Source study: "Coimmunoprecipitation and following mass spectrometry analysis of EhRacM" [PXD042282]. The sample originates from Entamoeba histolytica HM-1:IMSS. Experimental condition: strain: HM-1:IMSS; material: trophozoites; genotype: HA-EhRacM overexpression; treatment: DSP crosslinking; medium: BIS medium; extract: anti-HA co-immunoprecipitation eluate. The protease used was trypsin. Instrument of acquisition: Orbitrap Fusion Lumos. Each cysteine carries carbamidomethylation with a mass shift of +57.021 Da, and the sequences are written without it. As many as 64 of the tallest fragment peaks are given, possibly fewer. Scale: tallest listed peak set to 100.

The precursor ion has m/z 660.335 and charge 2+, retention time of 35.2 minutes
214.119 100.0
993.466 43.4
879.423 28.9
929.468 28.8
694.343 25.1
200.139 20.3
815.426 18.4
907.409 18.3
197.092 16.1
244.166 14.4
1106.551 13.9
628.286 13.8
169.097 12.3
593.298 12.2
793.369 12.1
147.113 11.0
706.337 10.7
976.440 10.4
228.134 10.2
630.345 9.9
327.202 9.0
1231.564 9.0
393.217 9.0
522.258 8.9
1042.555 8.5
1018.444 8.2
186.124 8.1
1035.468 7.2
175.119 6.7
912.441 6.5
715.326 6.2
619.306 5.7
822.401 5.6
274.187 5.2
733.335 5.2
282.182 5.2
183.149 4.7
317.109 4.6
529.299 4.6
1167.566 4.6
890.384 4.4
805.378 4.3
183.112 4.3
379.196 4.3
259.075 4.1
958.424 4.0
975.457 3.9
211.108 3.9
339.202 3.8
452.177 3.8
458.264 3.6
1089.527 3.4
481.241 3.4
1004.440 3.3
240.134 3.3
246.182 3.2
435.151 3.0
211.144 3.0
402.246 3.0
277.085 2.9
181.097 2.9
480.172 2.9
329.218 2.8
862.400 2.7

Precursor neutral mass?
In daltons, 1318.655, from (m/z − 1.00728) × 2.

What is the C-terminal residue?
It is lysine (K).

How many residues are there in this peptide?
12 residues long.

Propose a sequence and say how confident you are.
VNINGQTAEM(+15.99)VK
Certainty: 0.99

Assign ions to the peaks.
y(1) 147.113; a(2) 186.124; b(2)-NH3 197.092; internal NI-CO 200.139; b(2) 214.119; internal NI 228.134; y(2) 246.182; internal EM(+15.99)-H2O 259.075; internal EM(+15.99) 277.085; b(3) 327.202; y(3)-CH4SO 329.218; y(3) 393.217; y(4)-CH4SO 458.264; b(5)-NH3 481.241; y(4) 522.258; y(5)-CH4SO 529.299; y(5) 593.298; y(6)-CH4SO 630.345; y(6) 694.343; y(7)-NH3 805.378; y(8)-CH4SO 815.426; y(7) 822.401; y(8)-NH3 862.400; y(8) 879.423; y(9)-CH4SO 929.468; y(9)-H2O 975.457; y(9)-NH3 976.440; y(9) 993.466; y(10)-CH4SO 1042.555; y(10)-NH3 1089.527; y(10) 1106.551

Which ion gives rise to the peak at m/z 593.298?
m/z 593.298 is due to y(5), that is, the last 5 residues (AEMVK), charge 1+.

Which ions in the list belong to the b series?
b2 and b3.

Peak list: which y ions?
y1, y2, y3, y4, y5, y6, y7, y8, y9 and y10.

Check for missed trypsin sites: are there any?
Missed cleavages: none.